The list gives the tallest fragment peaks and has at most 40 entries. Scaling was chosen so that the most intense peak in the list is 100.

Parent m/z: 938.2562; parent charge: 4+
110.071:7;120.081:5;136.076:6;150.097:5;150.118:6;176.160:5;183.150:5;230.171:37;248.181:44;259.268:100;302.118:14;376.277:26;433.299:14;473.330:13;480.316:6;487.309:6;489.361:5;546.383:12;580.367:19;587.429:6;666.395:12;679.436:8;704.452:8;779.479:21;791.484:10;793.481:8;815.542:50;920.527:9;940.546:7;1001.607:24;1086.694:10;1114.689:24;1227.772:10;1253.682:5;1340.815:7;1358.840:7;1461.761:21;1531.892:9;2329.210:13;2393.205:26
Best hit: [TMT6plex]-HLWLPFTQM[Oxidation]K[TMT6plex]DYDEN[Deamidated]PLIIESGTGIK[TMT6plex]
ID confidence: 40%
Other contenders: [TMT6plex]-HLWLPFTQ[Deamidated]M[Oxidation]K[TMT6plex]DYDENPLIIESGTGIK[TMT6plex] (25%); [TMT6plex]-HLWLPFTQM[Oxidation]K[TMT6plex]DYDENPLIIESGTGIK[TMT6plex] selected as M+1 (15%)
Precursor neutral mass: 3748.996 Da
Interpreted peaks, taking the likeliest candidate: {"imm. H": 110.071, "imm. F": 120.081, "imm. Y": 136.076, "intact tag": 230.171, "y(1)": 376.277, "b(2)": 480.316, "y(2)": 489.361, "y(3)": 546.383, "b(3)": 666.395, "y(5)": 704.452, "b(4)": 779.479, "y(6)": 791.484, "y(7)": 920.527}

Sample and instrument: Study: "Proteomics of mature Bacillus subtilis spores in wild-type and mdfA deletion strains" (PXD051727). The material is from Bacillus subtilis PY79. Sample conditions: strain: PY79; material: mature spores; extract: high pH reversed-phase peptide fraction; fraction: 7. Digestion was done with trypsin. The experiment used Orbitrap Fusion as its mass spectrometer.